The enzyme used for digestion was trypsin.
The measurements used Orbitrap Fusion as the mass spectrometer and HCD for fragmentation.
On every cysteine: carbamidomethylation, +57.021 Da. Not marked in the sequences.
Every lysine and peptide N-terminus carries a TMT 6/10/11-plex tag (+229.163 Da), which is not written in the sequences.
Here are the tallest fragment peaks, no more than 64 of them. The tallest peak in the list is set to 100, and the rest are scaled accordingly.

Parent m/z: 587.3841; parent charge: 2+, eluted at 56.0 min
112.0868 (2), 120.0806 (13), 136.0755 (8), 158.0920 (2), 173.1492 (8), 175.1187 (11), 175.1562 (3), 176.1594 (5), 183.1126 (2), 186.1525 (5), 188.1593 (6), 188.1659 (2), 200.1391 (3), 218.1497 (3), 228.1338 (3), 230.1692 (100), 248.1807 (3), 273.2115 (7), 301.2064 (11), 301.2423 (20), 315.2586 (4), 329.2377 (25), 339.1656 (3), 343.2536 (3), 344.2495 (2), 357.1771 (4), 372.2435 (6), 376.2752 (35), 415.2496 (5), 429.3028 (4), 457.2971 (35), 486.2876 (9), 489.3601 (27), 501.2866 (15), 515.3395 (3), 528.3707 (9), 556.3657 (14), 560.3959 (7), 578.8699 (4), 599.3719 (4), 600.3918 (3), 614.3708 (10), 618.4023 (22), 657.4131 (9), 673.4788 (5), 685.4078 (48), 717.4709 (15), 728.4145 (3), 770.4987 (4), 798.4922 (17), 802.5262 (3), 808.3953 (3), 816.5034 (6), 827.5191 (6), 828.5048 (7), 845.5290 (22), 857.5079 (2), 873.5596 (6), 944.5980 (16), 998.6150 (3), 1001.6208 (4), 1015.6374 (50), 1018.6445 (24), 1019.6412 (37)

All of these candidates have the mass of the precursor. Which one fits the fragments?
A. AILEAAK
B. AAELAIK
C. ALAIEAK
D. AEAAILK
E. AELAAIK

Answer: B

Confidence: near certain, 98%
Ions assigned: 376.2752 [y1], 489.3601 [y2], 560.3959 [y3], 673.4788 [y4], 802.5262 [y5], 873.5596 [y6], 301.2064 [b1], 372.2435 [b2], 501.2866 [b3], 614.3708 [b4], 685.4078 [b5], 798.4922 [b6], 273.2115 [a1], 344.2495 [a2], 657.4131 [a5], 770.4987 [a6], 578.8699 [precursor-NH3^2], 230.1692 [cleaved tag]